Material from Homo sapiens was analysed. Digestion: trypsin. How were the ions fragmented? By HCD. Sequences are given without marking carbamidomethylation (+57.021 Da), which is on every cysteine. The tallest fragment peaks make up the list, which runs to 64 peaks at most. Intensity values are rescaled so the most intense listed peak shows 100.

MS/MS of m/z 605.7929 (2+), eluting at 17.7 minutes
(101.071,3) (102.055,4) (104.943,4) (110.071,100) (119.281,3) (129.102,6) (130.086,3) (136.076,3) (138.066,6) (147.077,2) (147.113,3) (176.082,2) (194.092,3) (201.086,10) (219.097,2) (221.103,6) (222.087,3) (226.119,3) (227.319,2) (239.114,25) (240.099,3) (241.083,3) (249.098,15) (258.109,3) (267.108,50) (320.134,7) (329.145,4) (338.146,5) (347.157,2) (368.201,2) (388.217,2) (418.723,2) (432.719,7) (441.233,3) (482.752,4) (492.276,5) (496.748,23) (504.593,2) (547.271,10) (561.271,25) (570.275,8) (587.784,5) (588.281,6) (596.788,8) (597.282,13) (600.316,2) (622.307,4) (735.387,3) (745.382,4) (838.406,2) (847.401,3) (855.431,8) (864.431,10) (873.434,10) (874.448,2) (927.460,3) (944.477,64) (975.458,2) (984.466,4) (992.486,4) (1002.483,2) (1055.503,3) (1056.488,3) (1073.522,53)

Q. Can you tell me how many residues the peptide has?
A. 10 residues.

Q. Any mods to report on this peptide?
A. No, none.

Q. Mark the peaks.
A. 101.071 = immonium Q, 102.055 = immonium E, 110.071 = immonium H, 201.086 = y2-H2O, 219.097 = y2, 239.114 = a2, 240.099 = int(EQ-H2O), 249.098 = b2-H2O, 258.109 = int(EQ), 267.108 = b2, 320.134 = b3-H2O, 329.145 = y3-H2O, 338.146 = b3, 347.157 = y3, 368.201 = b6(2+), 432.719 = b7(2+), 496.748 = b8(2+), 561.271 = b9(2+), 596.788 = precursor-H2O(2+), 597.282 = precursor-NH3(2+), 622.307 = b5, 735.387 = b6, 745.382 = y6, 847.401 = b7-NH3, 855.431 = y7-H2O, 864.431 = b7, 873.434 = y7, 927.460 = y8-NH3, 944.477 = y8, 975.458 = b8-NH3, 992.486 = b8, 1055.503 = y9-H2O, 1056.488 = y9-NH3, 1073.522 = y9

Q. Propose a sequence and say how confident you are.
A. HEAQRLEQEA, very high

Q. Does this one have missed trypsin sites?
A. 1, after R5.

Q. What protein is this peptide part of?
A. Major vault protein (MVP, Q14764), residues 675 to 684.

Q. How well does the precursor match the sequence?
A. Expected m/z 605.7942; deviation -2.1 ppm.